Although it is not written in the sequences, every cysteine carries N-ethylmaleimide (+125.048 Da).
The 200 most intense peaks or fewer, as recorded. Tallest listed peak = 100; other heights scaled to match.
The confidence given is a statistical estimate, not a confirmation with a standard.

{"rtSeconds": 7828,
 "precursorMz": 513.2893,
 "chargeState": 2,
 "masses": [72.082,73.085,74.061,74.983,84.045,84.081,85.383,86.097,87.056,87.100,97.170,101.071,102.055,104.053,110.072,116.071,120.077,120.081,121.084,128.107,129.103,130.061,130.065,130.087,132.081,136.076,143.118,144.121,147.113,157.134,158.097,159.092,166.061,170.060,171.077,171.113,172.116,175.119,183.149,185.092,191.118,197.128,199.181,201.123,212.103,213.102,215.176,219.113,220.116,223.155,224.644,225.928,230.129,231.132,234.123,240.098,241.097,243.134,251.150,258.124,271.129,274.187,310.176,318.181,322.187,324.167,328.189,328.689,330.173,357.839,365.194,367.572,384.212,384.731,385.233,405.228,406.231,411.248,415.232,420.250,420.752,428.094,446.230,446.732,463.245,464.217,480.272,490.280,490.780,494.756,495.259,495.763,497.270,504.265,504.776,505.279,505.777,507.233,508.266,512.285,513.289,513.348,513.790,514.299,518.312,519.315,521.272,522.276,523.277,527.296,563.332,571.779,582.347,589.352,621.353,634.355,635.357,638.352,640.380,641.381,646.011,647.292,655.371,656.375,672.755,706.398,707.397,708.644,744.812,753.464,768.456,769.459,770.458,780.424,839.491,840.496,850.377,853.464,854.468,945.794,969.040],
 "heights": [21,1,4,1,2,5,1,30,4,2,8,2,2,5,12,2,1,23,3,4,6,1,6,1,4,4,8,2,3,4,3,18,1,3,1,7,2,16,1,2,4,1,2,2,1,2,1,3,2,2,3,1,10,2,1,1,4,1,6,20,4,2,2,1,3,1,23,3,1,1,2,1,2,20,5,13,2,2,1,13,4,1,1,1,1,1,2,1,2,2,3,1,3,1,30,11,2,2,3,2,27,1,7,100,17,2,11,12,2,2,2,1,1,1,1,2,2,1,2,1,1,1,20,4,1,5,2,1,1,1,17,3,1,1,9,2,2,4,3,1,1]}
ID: WALHIMVR (99%)
Modifications: none | Formula: C48H76N14O9S | Theoretical neutral mass: 1024.5640 Da | Mass error: +0.0 ppm | Explained intensity: 52% | Cleavages seen: 7 of 7 | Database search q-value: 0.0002 | Source protein: GH01576p (msk, Q86NK4) | Location: 264-271 | Residues the ladder does not order: none
Peak identities: 72.082: imm. V, 73.085: imm. V iso1, 86.097: imm. L/I, 87.100: imm. L/I iso1, 104.053: imm. M, 110.072: imm. H, 159.092: imm. W, 175.119: y1+, 223.155: LH-CO internal, 230.129: a2+, 231.132: a2+ iso1, 251.150: LH internal, 258.124: b2+, 274.187: y2+, 322.187: ALH internal, 328.189: y5++, 328.689: y5++ iso1, 384.731: y6++, 385.233: y6++ iso1, 405.228: y3+, 406.231: y3+ iso1, 420.250: y7++, 420.752: y7++ iso1, 480.272: a4+, 504.776: precursor-NH3++, 505.279: precursor-NH3++ iso1, 505.777: precursor-NH3++ iso2, 508.266: b4+, 513.289: precursor++, 513.790: precursor++ iso1, 518.312: y4+, 519.315: y4+ iso1, 621.353: b5+, 655.371: y5+, 656.375: y5+ iso1, 768.456: y6+, 769.459: y6+ iso1, 770.458: y6+ iso2, 839.491: y7+, 840.496: y7+ iso1

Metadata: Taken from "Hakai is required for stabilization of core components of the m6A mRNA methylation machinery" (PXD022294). The biological source of the sample is Drosophila melanogaster. Conditions of this sample: strain: S2R+; material: cells; genotype: control knockdown (lacZ dsRNA). The protease here was trypsin. How were the spectra acquired? On Q Exactive Plus, using HCD.